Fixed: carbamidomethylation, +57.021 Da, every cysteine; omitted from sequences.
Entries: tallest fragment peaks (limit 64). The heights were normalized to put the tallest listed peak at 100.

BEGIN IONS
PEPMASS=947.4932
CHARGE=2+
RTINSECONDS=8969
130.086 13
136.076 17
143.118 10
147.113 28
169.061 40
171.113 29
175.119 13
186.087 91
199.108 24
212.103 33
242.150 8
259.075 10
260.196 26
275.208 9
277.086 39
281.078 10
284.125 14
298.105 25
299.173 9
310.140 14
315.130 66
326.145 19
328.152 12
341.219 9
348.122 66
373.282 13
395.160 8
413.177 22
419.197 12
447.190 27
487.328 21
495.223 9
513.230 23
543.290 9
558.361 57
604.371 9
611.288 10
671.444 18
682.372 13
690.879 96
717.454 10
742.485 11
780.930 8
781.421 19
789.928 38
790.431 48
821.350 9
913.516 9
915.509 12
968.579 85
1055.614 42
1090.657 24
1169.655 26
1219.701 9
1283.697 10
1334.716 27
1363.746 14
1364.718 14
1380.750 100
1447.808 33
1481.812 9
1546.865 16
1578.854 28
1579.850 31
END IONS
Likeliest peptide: M[+15.9949]EAVLDEPYILLTDKK (99%)
Mods: oxidation on M1; Elemental formula: C85H140N18O28S; Theoretical neutral mass: 1892.9805 Da; Error: -4.6 ppm; Backbone bonds with an ion: 10 of 15; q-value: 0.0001; Order not fixed by the main ion series: M1-E2, P8-I10, L12-D14
Fragment annotation: y1-NH3 at 130.09 | Imm-Y at 136.08 | y1 at 147.11 | b2-H2O at 259.08 | y2 at 275.21 | b2 at 277.09 | b3-CH4SO at 284.13 | b3 at 348.12 | a4 at 419.20 | b4 at 447.19 | y5 at 604.37 | y6 at 717.45 | y9 at 1090.66 | y10 at 1219.70 | y11 at 1334.72 | y12 at 1447.81 | y13 at 1546.87

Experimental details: Sample details: organism: cyanobacterial consortium (Candidatus Phormidium alkaliphilum with heterotrophic bacteria); material: cell pellet; treatment: 13C-bicarbonate (2% 13C); setting: stirred photobioreactor, 16:8 h light:dark. Protein cleavage by trypsin. The peptide ions were fragmented by HCD; the mass spectrometer was Q Exactive.